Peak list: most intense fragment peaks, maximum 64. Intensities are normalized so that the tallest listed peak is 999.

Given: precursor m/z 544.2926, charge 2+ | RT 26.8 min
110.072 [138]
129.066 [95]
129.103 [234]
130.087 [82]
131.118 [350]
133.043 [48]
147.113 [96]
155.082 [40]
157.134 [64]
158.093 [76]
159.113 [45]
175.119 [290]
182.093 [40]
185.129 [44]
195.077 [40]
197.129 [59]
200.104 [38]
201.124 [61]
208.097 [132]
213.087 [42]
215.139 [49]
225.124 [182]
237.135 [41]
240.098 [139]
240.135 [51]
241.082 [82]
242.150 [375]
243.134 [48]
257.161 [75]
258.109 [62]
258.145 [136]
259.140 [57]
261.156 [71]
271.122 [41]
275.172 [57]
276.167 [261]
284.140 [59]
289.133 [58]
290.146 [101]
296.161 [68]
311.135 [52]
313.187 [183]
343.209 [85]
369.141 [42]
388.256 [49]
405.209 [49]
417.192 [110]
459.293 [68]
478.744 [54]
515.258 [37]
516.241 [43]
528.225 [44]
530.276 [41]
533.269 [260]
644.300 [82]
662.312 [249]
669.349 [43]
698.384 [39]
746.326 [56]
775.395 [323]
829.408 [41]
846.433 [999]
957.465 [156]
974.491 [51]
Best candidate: LQALEQETR
ID confidence: 0.99
Modified residues: none
Formula: C45H78N14O17
Calculated monoisotopic mass: 1086.5669 Da
Precursor mass error: +3.4 ppm
Matched intensity: 60%
Bond coverage: 8 of 8
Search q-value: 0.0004
From protein: Periplakin (Ppl, Q9R269)
Location: 976-984
Species: Mus musculus
Observed mass: 1086.571 Da
Explained peaks:
157.134 → internal-AL-CO
158.093 → y1-NH3
175.119 → y1
185.129 → internal-AL
200.104 → internal-QA
215.139 → internal-LE-CO
225.124 → b2-NH3
240.098 → internal-EQ-H2O
242.150 → b2
243.134 → internal-LE
258.109 → internal-EQ
259.140 → y2-NH3
276.167 → y2
296.161 → b3-NH3
313.187 → b3
405.209 → y3
478.744 → y8-H2O^2
515.258 → y4-H2O
516.241 → y4-NH3
533.269 → y4
644.300 → y5-H2O
662.312 → y5
775.395 → y6
829.408 → y7-NH3
846.433 → y7
957.465 → y8-NH3
974.491 → y8
Likely co-fragmented peptide: C(+57.02)KQLEEEQQALQK, charge 3, m/z 544.61; its peaks: y1 147.113, y2 275.172, b2 289.133, y3 388.256, b3 417.192, y4 459.293, b4 530.276

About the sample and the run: Sampled organism(s): Mus musculus. Sample conditions: strain: C57BL/6J; material: isolated lung alveolar type 2 cells; genotype: wild type (WT/CreERT). The protein sample was treated with trypsin for digestion. The spectra come from Q Exactive HF, and fragmentation was by HCD.